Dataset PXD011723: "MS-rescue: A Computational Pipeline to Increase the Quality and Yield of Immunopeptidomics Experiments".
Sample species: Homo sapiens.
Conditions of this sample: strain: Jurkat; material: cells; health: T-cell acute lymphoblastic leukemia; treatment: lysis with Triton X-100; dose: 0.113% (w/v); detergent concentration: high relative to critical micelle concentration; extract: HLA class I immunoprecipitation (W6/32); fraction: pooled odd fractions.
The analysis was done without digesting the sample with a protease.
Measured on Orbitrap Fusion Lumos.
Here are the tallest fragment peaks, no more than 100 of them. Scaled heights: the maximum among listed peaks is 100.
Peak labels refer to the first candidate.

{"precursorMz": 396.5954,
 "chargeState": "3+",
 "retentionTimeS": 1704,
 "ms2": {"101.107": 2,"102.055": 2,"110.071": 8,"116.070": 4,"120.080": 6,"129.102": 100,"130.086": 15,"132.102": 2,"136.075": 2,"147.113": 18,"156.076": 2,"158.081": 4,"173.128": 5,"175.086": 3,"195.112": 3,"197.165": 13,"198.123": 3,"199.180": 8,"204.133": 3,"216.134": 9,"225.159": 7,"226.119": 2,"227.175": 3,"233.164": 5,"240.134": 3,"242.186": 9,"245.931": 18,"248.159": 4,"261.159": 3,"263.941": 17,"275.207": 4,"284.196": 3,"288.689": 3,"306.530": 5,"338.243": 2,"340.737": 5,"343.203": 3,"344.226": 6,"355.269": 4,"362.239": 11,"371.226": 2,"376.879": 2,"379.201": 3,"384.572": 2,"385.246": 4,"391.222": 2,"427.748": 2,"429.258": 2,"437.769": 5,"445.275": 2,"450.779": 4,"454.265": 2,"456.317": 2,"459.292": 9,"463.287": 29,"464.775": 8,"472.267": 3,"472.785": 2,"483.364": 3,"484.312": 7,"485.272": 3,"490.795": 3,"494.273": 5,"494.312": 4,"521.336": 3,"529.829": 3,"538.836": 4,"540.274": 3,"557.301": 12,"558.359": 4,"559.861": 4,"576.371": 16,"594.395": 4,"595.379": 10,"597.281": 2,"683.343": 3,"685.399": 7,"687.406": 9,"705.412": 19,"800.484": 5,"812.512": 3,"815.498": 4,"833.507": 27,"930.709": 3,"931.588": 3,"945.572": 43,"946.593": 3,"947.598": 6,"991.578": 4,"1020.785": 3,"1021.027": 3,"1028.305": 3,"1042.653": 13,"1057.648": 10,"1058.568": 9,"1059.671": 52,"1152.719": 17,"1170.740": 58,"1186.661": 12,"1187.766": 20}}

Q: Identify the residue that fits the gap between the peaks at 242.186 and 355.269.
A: Observed 113.083, residue mass 113.084, matched to leucine or isoleucine (L/I).

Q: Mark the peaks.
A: 101.107: a1; 102.055: Imm-E; 129.102: y1-H2O; 130.086: y1-NH3; 147.113: y1; 225.159: b2-NH3; 242.186: b2; 275.207: y2; 288.689: y5++; 338.243: b3-NH3; 344.226: y3-H2O; 355.269: b3; 362.239: y3; 371.226: internal-LKE; 445.275: y4-H2O; 463.287: y4; 483.364: b4; 484.312: internal-LLKE; 521.336: b9++; 558.359: y5-H2O; 576.371: y5; 594.395: b5-H2O; 595.379: b5-NH3; 687.406: y6-H2O; 705.412: y6; 815.498: y7-H2O; 833.507: y7; 946.593: y8; 1042.653: y9-NH3; 1059.671: y9; 1187.766: prec

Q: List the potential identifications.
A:
1. KLLKELTSKK [99%]

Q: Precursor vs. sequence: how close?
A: The error is -0.5 ppm relative to the theoretical m/z of 396.5956.

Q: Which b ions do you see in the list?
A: b2, b3, b4 and b9.